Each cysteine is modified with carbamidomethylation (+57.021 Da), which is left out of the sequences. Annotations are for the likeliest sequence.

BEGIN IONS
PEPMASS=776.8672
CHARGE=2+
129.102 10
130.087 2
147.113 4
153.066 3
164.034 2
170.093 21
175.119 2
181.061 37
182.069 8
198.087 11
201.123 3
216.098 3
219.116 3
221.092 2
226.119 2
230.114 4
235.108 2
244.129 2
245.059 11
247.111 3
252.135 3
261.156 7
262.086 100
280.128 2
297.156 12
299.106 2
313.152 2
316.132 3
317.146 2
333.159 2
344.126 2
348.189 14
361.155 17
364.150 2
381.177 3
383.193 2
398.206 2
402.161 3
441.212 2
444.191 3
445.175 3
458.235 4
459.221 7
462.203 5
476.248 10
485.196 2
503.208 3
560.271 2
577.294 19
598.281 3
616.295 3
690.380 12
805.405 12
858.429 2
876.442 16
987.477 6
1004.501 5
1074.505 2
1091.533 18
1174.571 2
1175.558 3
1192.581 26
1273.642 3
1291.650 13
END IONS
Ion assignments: 129.102 = y1-18, 130.087 = y1-17, 147.113 = y1, 198.087 = b2-64, 201.123 = internal VT, 216.098 = internal SQ, 219.116 = internal M[Oxidation]V-28, 230.114 = internal TQ, 244.129 = y2-17, 245.059 = b2-17, 247.111 = internal M[Oxidation]V, 261.156 = y2, 262.086 = b2, 297.156 = b3-64, 317.146 = internal TSQ, 333.159 = a3, 344.126 = b3-17, 348.189 = y3, 361.155 = b3, 398.206 = b4-64, 402.161 = internal SQAD, 444.191 = b4-18, 445.175 = b4-17, 458.235 = y4-18, 459.221 = y4-17, 462.203 = b4, 476.248 = y4, 560.271 = y5-17, 577.294 = y5, 690.380 = y6, 805.405 = y7, 858.429 = y8-18, 876.442 = y8, 987.477 = y9-17, 1004.501 = y9, 1074.505 = y10-17, 1091.533 = y10, 1174.571 = y11-18, 1175.558 = y11-17, 1192.581 = y11, 1273.642 = y12-18, 1291.650 = y12
Top candidate: NM[Oxidation]VTSQADLTQSNK
Assignment confidence: 99%
PTMs: oxidation on M2
Formula: C61H105N19O26S
Share of listed intensity explained: 78%
Cleavages seen: 12 of 13
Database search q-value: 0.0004
Neutral mass: 1551.720 Da
Order not shown by the fragments: N1-M2

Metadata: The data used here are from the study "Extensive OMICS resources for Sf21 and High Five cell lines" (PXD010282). Species in the dataset: Spodoptera frugiperda and Trichoplusia ni. The digesting enzyme was trypsin. These are deconvoluted peaks, so an ion of higher charge, the precursor included, can appear at its 1+ m/z.